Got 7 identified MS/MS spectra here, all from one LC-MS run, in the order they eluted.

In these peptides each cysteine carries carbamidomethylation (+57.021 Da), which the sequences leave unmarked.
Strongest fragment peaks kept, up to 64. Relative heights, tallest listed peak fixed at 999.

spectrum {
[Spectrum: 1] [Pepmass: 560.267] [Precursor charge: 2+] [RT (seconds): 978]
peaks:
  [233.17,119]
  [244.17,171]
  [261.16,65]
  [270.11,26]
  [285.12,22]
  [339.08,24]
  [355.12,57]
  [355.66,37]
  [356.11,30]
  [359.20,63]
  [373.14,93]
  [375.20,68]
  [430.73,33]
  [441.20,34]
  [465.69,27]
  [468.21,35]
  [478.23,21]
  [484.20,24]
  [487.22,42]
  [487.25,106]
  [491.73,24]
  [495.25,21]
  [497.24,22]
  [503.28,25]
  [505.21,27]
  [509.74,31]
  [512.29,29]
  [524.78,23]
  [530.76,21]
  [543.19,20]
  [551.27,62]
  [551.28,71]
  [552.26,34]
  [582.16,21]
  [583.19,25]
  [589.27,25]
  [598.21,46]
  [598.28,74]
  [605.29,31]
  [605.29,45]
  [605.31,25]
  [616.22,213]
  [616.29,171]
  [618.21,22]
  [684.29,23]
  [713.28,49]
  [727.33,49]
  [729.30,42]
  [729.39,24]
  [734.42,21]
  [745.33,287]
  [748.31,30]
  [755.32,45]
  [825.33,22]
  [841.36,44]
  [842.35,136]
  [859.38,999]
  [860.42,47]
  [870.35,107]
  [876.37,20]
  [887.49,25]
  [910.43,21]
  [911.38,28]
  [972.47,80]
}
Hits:
- FLNEEQDPK (confidence 99%)
Backbone bonds with an ion: 7 of 8 | Order not shown by the fragments: P8-K9
Peak annotations:
244.17,y2 +PK
359.20,y3 +D
487.25,y4 +Q
616.29,y5 +E
745.33,y6 +E
859.38,y7 +N
972.47,y8 +L
261.16,b2 +FL
375.20,b3 +N
876.37,b7
598.28,y5-18
727.33,y6-18
841.36,y7-18
842.35,y7-17
487.22,b4-17
233.17,a2
551.27,precursor-18^2
355.12,NEE-18 internal
373.14,NEE internal

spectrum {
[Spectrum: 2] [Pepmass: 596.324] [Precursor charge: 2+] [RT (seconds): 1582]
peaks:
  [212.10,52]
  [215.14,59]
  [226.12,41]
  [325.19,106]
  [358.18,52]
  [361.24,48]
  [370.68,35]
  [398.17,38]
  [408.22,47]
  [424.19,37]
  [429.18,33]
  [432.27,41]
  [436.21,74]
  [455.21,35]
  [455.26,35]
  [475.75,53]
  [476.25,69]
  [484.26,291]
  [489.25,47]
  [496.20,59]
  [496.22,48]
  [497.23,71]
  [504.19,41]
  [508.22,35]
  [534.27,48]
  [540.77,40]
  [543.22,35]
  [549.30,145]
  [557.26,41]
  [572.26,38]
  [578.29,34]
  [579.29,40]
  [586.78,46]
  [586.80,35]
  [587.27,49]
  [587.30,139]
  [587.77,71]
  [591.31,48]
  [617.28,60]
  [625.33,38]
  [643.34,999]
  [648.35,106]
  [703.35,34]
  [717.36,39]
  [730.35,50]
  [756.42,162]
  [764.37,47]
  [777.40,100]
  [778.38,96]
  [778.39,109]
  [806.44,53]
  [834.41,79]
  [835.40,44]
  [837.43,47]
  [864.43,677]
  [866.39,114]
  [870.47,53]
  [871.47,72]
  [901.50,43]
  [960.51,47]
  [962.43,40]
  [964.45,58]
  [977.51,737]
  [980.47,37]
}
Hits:
- TILSESEAITK (confidence 99%)
Backbone bonds with an ion: 5 of 10 | Order not shown by the fragments: T1-I2, S6-A8, I9-K11
Peak annotations:
361.24,y3 +ITK
648.35,y6 +SEA
777.40,y7 +E
864.43,y8 +S
977.51,y9 +L
215.14,b2 +TI

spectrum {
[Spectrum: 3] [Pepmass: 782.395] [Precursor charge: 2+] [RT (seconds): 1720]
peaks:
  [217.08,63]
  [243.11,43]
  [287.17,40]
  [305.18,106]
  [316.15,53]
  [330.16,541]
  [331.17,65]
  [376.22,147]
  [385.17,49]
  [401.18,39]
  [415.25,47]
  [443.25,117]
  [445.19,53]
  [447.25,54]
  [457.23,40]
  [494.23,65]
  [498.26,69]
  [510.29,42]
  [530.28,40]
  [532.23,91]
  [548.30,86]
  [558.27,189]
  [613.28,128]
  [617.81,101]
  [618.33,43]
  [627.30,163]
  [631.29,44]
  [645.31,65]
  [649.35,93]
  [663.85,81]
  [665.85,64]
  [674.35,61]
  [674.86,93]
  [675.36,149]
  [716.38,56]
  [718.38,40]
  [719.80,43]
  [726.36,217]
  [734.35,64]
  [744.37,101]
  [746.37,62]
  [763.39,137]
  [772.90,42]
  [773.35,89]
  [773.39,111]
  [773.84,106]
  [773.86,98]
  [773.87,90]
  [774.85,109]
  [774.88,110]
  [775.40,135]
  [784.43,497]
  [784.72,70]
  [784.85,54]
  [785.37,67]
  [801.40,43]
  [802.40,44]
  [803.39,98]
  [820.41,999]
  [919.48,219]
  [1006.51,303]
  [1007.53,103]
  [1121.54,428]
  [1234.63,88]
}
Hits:
- TDILDSVGNTTAATGK (confidence 99%)
Backbone bonds with an ion: 12 of 15 | Order not shown by the fragments: T1-D2, T14-K16
Peak annotations:
305.18,y3 +TGK
376.22,y4 +A
447.25,y5 +A
548.30,y6 +T
649.35,y7 +T
763.39,y8 +N
820.41,y9 +G
919.48,y10 +V
1006.51,y11 +S
1121.54,y12 +D
1234.63,y13 +L
617.81,y13^2
674.35,y14^2 +I
217.08,b2 +TD
330.16,b3 +I
443.25,b4 +L
558.27,b5 +D
645.31,b6 +S
744.37,b7 +V
801.40,b8 +G
287.17,y3-18
746.37,y8-17
802.40,y9-18
803.39,y9-17
665.85,y14-17^2
627.30,b6-18
726.36,b7-18
415.25,a4
530.28,a5
716.38,a7
773.39,precursor-18^2
773.87,precursor-17^2
316.15,LDS internal
674.86,y14^2 13C
675.36,y14^2 13C2

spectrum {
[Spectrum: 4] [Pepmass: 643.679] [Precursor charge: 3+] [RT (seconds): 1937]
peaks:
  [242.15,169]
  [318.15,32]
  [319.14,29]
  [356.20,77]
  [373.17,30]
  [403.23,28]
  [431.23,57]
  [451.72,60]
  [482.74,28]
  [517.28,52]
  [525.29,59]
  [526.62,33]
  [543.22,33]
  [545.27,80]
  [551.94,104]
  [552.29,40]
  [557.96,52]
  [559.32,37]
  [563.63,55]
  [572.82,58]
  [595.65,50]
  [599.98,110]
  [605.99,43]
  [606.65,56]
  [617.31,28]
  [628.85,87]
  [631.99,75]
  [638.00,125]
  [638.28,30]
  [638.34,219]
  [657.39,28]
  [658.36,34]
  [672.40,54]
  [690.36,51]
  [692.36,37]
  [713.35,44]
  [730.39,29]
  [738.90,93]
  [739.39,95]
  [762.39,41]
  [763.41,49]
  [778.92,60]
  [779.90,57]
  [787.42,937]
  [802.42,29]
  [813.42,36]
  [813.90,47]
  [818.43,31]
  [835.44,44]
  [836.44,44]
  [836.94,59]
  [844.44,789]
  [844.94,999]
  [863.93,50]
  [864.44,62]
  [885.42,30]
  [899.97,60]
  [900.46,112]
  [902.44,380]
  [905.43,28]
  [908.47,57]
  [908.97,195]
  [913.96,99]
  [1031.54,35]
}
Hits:
- LQNP[+15.9949]GFLLKPDMNANIK (confidence 90%)
Backbone bonds with an ion: 7 of 16 | Order not shown by the fragments: P4-F6, L7-K9, P10-D11, N13-K17
Peak annotations:
559.32,y5
690.36,y6 +M
902.44,y8 +PD
451.72,y8^2
628.85,y11^2 +LLK
787.42,y14^2 +P[+15.9949]GF
525.29,y14^3
844.44,y15^2 +N
908.47,y16^2 +Q
605.99,y16^3
242.15,b2 +LQ
356.20,b3 +N
885.42,y8-17
835.44,y15-18^2
899.97,y16-17^2
638.00,precursor-17^3
431.23,P[+15.9949]GFL internal
672.40,P[+15.9949]GFLLK internal
638.34,precursor-17^3 13C
844.94,y15^2 13C
900.46,y16-17^2 13C

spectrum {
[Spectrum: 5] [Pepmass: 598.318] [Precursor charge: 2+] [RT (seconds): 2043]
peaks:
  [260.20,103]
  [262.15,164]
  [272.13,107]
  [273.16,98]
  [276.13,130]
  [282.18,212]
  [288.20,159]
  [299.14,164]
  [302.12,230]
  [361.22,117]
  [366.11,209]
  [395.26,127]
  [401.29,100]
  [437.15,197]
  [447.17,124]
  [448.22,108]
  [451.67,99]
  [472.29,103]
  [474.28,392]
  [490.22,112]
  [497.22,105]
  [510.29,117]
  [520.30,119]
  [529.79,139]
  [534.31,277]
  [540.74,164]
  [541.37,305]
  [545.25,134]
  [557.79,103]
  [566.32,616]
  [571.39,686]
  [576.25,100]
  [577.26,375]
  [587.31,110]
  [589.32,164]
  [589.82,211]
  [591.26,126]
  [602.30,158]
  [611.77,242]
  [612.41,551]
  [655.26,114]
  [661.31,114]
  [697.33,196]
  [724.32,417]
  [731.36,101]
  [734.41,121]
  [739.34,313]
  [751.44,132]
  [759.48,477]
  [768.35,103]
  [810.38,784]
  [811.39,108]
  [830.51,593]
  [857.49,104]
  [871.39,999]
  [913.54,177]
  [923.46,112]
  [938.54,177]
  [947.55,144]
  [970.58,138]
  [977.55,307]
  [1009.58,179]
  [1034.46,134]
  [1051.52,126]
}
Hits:
- M[+15.9949]AM[+15.9949]AFAPLAIK (confidence 90%)
Backbone bonds with an ion: 6 of 10 | Order not shown by the fragments: M1-A2, P7-A9, I10-K11
Peak annotations:
260.20,y2 +IK
541.37,y5 +PLA
612.41,y6 +A
759.48,y7 +F
830.51,y8 +A
977.55,y9 +M[+15.9949]
366.11,b3 +M[+15.9949]AM[+15.9949]
437.15,b4 +A
655.26,b6 +FA
302.12,b3-64
591.26,b6-64
566.32,precursor-64^2
282.18,APL internal
395.26,PLAI internal

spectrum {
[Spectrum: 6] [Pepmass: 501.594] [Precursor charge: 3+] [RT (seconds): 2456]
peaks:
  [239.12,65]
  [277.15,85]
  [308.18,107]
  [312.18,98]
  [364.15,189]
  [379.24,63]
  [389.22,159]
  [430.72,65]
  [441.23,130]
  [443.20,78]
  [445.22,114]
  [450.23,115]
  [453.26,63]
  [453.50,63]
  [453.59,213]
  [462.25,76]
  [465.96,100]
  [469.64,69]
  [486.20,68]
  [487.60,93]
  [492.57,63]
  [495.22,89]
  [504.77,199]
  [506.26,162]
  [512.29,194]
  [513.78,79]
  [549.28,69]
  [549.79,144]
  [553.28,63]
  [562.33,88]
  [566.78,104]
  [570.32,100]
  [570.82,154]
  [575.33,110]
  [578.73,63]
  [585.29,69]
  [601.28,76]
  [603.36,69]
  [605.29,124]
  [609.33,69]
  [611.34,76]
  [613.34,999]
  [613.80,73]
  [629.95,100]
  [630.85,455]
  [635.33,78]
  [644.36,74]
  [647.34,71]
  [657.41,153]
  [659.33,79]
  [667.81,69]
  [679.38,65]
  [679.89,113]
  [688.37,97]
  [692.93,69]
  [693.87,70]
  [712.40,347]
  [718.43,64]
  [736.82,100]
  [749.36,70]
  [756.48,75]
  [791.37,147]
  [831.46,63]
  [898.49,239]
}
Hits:
- SEFINWITSLHR (confidence 90%)
Backbone bonds with an ion: 5 of 11 | Order not shown by the fragments: S1-F3, N5-I7, S9-L10, H11-R12
Peak annotations:
312.18,y2 +HR
512.29,y4 +SL
613.34,y5 +T
513.78,y8^2 +NWI
570.32,y9^2 +I
364.15,b3 +SEF
504.77,y8-18^2

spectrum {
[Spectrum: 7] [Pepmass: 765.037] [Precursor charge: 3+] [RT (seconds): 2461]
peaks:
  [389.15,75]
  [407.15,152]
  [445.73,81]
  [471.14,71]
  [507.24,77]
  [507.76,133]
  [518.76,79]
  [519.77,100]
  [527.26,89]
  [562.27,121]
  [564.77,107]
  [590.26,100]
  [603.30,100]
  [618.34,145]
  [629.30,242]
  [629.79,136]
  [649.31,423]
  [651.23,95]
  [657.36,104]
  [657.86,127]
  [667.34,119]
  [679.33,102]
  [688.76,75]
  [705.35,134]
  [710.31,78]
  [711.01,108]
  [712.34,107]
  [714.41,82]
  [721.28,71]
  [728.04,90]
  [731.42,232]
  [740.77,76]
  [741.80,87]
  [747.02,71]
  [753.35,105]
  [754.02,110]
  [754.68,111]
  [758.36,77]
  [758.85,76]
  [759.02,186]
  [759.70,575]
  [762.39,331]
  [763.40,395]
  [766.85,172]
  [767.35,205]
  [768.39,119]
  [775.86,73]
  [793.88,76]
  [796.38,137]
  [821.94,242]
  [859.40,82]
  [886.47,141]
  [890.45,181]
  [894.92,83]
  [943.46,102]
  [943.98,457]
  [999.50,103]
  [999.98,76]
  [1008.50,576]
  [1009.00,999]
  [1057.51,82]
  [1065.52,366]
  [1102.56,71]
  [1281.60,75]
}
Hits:
- YNEDEDTLHFQGVLLSIDGK (confidence 90%)
Backbone bonds with an ion: 6 of 19 | Order not shown by the fragments: D6-L8, H9-K20
Peak annotations:
657.36,y12^2
821.94,y15^2 +DTL
886.47,y16^2 +E
943.98,y17^2 +D
1008.50,y18^2 +E
1065.52,y19^2 +N
407.15,b3 +YNE
651.23,b5 +DE
999.50,y18-18^2
999.98,y18-17^2
389.15,b3-18
759.02,precursor-18^3
657.86,y12^2 13C
1009.00,y18^2 13C

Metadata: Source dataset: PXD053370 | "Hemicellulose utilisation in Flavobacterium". Material from Flavobacterium sp. F52 was analysed. Whole-cell proteomics of Flavobacterium strains grown on xyloglucan versus glucose as sole carbon source to identify the machinery for xyloglucan utilisation. Triplicate cultures were compared by label-free quantification, revealing an induced polysaccharide utilisation locus (XyGUL). Conditions of this sample: material: whole cells; medium: minimal A medium with glucose. Protease used: trypsin. Spectra were acquired on Orbitrap Fusion.